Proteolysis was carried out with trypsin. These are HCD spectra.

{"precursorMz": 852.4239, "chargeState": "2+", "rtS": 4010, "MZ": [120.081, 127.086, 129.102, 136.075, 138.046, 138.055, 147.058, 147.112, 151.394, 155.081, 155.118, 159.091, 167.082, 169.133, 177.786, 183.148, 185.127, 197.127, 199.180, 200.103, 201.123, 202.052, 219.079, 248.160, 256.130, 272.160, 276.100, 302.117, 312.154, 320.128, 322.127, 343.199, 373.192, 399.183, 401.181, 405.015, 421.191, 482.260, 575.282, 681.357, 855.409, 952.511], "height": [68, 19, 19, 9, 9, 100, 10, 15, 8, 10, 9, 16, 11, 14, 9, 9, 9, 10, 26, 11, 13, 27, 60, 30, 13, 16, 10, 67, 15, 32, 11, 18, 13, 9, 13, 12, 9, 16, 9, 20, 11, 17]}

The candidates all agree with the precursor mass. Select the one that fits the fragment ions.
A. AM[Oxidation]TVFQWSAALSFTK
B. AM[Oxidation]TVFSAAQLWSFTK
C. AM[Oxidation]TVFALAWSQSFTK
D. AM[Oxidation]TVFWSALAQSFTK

AM[Oxidation]TVFWSALAQSFTK, option D.

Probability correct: 99%
Labelled peaks: 120.081 imm. F, 129.102 y1-H2O, 147.112 y1, 155.081 b2-CH4SO, 159.091 imm. W, 185.127 int AL, 200.103 int AQ, 201.123 int TV, 219.079 b2, 248.160 y2, 256.130 b3-CH4SO, 272.160 int SAL, 302.117 b3-H2O, 320.128 b3, 343.199 int SALA, 401.181 b4-H2O, 482.260 y4, 681.357 y6, 952.511 y9